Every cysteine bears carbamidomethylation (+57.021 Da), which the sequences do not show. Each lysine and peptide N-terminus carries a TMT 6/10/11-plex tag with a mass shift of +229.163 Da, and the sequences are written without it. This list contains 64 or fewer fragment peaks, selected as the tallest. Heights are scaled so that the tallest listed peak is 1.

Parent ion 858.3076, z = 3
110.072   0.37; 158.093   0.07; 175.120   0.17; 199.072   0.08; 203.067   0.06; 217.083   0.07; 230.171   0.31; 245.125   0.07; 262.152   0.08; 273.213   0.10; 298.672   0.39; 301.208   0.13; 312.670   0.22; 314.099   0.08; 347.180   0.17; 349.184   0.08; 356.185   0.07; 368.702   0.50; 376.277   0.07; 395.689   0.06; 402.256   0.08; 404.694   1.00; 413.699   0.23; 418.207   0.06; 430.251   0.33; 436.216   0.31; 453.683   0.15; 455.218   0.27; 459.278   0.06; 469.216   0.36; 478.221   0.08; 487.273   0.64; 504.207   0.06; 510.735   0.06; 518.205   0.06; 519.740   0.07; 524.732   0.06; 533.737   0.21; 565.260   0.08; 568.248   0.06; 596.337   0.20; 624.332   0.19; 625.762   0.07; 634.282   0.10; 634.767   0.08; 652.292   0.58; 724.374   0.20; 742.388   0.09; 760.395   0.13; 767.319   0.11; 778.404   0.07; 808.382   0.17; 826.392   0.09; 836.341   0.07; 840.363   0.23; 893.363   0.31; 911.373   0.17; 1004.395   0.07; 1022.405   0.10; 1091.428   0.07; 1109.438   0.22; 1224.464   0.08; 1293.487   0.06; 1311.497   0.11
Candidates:
1) AEGHS(+79.97)DEESDSEGS(+79.97)DSESSSR	0.65
2) AEGHS(+79.97)DEESDS(+79.97)EGSDSESSSR	0.30
Same sequence; the site is what is uncertain.
Precursor neutral mass: 2571.901 Da
Ions assigned, taking the likeliest candidate:
110.072   0.37 H immonium; 158.093   0.07 y1-NH3; 175.120   0.17 y1; 199.072   0.08 internal ES-H2O; 203.067   0.06 internal SD; 217.083   0.07 internal ES; 230.171   0.31 intact tag; 245.125   0.07 y2-NH3; 262.152   0.08 y2; 273.213   0.10 a1; 298.672   0.39 none; 301.208   0.13 b1; 312.670   0.22 b4++; 314.099   0.08 none; 347.180   0.17 b5-H3PO4++; 349.184   0.08 y3; 356.185   0.07 none; 368.702   0.50 none; 376.277   0.07 none; 395.689   0.06 none; 402.256   0.08 a2; 404.694   1.00 b6-H3PO4++; 413.699   0.23 none; 418.207   0.06 y4-H2O; 430.251   0.33 b2; 436.216   0.31 y4; 453.683   0.15 b6++; 455.218   0.27 none; 459.278   0.06 a3; 469.216   0.36 b7-H3PO4++; 478.221   0.08 none; 487.273   0.64 b3; 504.207   0.06 none; 510.735   0.06 none; 518.205   0.06 b7++; 519.740   0.07 none; 524.732   0.06 none; 533.737   0.21 b8-H3PO4++; 565.260   0.08 y5; 568.248   0.06 none; 596.337   0.20 a4; 624.332   0.19 b4; 625.762   0.07 none; 634.282   0.10 y6-H2O; 634.767   0.08 b10-H3PO4++; 652.292   0.58 y6; 724.374   0.20 none; 742.388   0.09 none; 760.395   0.13 none; 767.319   0.11 y7; 778.404   0.07 none; 808.382   0.17 b6-H3PO4; 826.392   0.09 none; 836.341   0.07 y8-H3PO4; 840.363   0.23 none; 893.363   0.31 y9-H3PO4; 911.373   0.17 none; 1004.395   0.07 none; 1022.405   0.10 y10-H3PO4; 1091.428   0.07 none; 1109.438   0.22 y11-H3PO4; 1224.464   0.08 y12-H3PO4; 1293.487   0.06 none; 1311.497   0.11 y13-H3PO4

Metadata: Taxon: Mus musculus. Experimental condition: strain: C57BL/6J; material: pancreatic islets.